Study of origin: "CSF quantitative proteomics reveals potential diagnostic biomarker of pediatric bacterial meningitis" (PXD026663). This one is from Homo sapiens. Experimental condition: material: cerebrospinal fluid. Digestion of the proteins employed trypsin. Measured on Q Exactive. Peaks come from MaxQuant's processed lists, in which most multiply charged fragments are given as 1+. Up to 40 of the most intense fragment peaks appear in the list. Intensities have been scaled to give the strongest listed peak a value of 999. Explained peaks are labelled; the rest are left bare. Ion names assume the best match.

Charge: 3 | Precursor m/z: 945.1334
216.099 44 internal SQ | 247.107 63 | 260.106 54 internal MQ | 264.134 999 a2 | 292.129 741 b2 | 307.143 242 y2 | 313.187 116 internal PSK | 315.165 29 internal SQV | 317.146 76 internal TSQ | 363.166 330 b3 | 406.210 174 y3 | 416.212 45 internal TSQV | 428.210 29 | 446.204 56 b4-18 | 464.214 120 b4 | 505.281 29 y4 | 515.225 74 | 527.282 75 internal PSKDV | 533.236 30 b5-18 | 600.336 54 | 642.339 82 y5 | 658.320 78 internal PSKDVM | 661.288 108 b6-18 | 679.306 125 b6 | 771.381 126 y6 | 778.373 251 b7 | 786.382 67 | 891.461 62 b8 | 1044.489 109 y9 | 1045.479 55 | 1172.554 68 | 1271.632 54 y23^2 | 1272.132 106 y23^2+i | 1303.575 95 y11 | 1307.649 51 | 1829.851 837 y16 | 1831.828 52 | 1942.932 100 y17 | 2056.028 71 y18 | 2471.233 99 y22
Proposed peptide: [+57.0215]-YAATSQVLLPSKDVMQGTDEHVVC[+57.0215]K
Reliability: 0.75
Observed mass: 2832.378 Da